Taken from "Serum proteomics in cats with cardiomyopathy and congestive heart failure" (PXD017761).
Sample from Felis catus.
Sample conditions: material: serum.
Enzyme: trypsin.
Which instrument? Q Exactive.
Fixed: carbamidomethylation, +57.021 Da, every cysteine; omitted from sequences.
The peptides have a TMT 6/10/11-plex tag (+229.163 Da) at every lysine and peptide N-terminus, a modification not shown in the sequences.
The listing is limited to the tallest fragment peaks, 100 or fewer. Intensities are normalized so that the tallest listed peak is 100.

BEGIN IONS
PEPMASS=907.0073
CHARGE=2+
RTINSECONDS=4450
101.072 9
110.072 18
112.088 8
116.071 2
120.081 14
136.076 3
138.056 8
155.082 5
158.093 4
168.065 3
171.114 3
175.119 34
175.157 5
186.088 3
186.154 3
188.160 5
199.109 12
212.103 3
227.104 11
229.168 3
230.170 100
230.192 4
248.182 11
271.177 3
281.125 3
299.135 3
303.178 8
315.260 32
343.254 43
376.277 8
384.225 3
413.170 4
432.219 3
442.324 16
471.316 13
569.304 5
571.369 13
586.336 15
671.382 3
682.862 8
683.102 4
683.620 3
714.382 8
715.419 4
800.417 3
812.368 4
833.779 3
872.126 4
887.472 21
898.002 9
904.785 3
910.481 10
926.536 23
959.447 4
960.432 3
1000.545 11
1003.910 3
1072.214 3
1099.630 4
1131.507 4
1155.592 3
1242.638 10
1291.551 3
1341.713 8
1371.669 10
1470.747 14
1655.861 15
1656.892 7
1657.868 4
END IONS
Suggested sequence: LVESGGDLVQPGGSLR
ID confidence: 99%
Other contenders: n/a
Mods: only the fixed ones; Elemental formula: C75[13C]4H134N21[15N]O26; Theoretical neutral mass: 1811.9944 Da; Explained intensity: 62%; Bonds covered: 10 of 15; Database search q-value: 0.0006; Observed mass: 1812.000 Da; Peptide ends: one end was not made by the enzyme; Order not fixed by the main ion series: G6-D7, P11-L15
Fragment annotation:
101.072,Imm-Q
112.088,Imm-R-NH3
155.082,internal-PG
158.093,y1-NH3
175.119,y1
212.103,internal-PGG
230.170,whole tag
271.177,y2-NH3
299.135,internal-PGGS
315.260,a1
343.254,b1
442.324,b2
569.304,y6-NH3
571.369,b3
586.336,y6
714.382,y7
715.419,b5
887.472,b7
898.002,p-H2O++
926.536,y9
1000.545,b8
1099.630,b9
1155.592,y12
1242.638,y13
1371.669,y14
1470.747,y15